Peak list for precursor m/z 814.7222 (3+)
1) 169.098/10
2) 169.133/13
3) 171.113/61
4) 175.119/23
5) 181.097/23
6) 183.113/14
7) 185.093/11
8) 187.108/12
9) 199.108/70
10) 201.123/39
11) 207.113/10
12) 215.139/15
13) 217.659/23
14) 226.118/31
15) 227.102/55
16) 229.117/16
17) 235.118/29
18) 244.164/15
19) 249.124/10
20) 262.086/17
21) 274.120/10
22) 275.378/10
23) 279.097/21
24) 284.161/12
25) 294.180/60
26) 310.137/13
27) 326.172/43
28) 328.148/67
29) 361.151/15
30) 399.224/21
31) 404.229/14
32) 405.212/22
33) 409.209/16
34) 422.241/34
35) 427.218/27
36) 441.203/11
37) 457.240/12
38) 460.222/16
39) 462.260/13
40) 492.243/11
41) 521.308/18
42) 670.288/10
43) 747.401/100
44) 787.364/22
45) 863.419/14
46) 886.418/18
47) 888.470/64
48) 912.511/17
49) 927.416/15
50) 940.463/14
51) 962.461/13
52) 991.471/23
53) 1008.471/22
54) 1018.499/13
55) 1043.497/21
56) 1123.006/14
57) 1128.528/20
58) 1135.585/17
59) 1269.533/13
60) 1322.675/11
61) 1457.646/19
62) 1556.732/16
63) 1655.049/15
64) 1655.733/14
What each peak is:
y2 294.180
y3 422.241
y4 521.308
y6 747.401
y8 991.471
y9 1128.528
y12 1457.646
y13 1556.732
y17++ 1008.471
b2 199.108
b3 328.148
b4 427.218
b7 787.364
y3-H2O 404.229
y3-NH3 405.212
b2-H2O 181.097
b3-H2O 310.137
b4-H2O 409.209
b6-H2O 670.288
a2 171.113
a4 399.224
internal-VT-H2O 183.113
internal-VT 201.123
internal-PE 227.102
internal-EV 229.117
internal-TC[Carbamidomethyl] 262.086
internal-PEV 326.172
internal-VTC[Carbamidomethyl] 361.151
internal-VTC[Carbamidomethyl]V 460.222
Possible sequences:
1. TPEVTC[Carbamidomethyl]VVVDVS[Formyl]HEDPEVQFK: 85%
Modifications: carbamidomethylation on C6 and formylation on S12
Molecular formula: C106H164N26O38S
Precursor error: +1.1 ppm
Share of listed intensity explained: 61%
Backbone bonds with an ion: 12 of 20
From protein: Immunoglobulin heavy constant gamma 3 (IGHG3, P01860)
Species: Homo sapiens
Precursor neutral mass: 2441.145 Da

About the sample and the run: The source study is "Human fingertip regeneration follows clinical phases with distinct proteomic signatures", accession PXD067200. Taxon: Homo sapiens. Recorded for this sample: material: wound fluid; clinical group: fingertip amputation wound; treatment: silicone finger cap. The protease used was trypsin. MS/MS acquired on Q Exactive HF.